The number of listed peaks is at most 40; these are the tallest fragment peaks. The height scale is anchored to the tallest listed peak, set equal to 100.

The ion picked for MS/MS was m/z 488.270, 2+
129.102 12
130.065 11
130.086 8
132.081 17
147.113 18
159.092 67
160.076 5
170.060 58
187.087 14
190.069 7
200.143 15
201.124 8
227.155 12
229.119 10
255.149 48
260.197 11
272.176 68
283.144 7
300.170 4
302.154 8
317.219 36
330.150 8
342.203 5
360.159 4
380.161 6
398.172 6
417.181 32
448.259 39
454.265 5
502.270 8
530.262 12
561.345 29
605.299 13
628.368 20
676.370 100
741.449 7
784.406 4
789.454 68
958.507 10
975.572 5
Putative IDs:
  WIDIMGLK | 0.99
Calculated monoisotopic mass: 974.5259 Da; Intensity explained: 64%; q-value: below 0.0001; Precursor neutral mass: 974.525 Da
Peak annotations: y1 = 147.113, y2 = 260.197, y3 = 317.219, y4 = 448.259, y5 = 561.345, y6 = 676.370, y7 = 789.454, b2 = 300.170, y1-H2O = 129.102, y1-NH3 = 130.086, a2 = 272.176, internal ID-CO = 201.124, internal ID = 229.119, internal IMG = 302.154, internal IDI = 342.203, internal DIM = 360.159, internal DIMG = 417.181, Imm-W = 159.092

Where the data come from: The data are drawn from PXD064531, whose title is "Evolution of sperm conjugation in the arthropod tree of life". Experimental condition: organism: Cuerna striata; material: spermatostyles (pooled from several males); extract: SDS-PAGE gel slice, in-gel tryptic digest; fraction: gel slice 2. Enzyme: trypsin. The mass spectrometer used for acquisition was Orbitrap Fusion Lumos.